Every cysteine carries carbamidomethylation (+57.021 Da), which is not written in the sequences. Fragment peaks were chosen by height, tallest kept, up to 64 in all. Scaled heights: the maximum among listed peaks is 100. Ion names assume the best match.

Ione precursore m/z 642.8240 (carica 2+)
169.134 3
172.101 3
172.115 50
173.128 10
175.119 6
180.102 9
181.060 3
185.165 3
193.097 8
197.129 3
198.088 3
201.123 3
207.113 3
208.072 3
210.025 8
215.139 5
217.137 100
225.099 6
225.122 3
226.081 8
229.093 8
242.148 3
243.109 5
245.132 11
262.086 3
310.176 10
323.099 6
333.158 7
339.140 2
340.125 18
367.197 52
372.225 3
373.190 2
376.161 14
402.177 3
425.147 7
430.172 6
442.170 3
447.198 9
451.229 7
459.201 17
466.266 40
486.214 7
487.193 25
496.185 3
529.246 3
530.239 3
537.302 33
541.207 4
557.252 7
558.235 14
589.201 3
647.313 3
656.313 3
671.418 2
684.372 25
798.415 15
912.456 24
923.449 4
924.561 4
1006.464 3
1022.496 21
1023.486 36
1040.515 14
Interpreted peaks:
m/z 217.14: a(2)
m/z 229.09: NN internal
m/z 242.15: IQ internal
m/z 243.11: QN internal
m/z 245.13: b(2)
m/z 310.18: y(2)
m/z 333.16: NFA internal
m/z 367.20: y(3)
m/z 373.19: b(3)
m/z 376.16: NNF internal
m/z 447.20: NNFA internal
m/z 466.27: y(4)
m/z 537.30: y(5)
m/z 684.37: y(6)
m/z 798.42: y(7)
m/z 912.46: y(8)
m/z 1023.49: y(9)-NH3
m/z 1040.52: y(9)
Putative IDs:
#1 MIQNNFAVGYK: 0.99
Formula: C58H89N15O16S
Precursor error: +0.2 ppm
Intensity explained: 56%
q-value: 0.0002
Observed mass: 1283.633 Da
Residues the ladder does not order: M1-I2, Y10-K11

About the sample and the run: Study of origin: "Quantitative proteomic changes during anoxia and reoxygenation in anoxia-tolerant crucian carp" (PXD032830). Recorded for this sample: organism: Carassius carassius. Protein cleavage by trypsin. Which instrument? Q Exactive.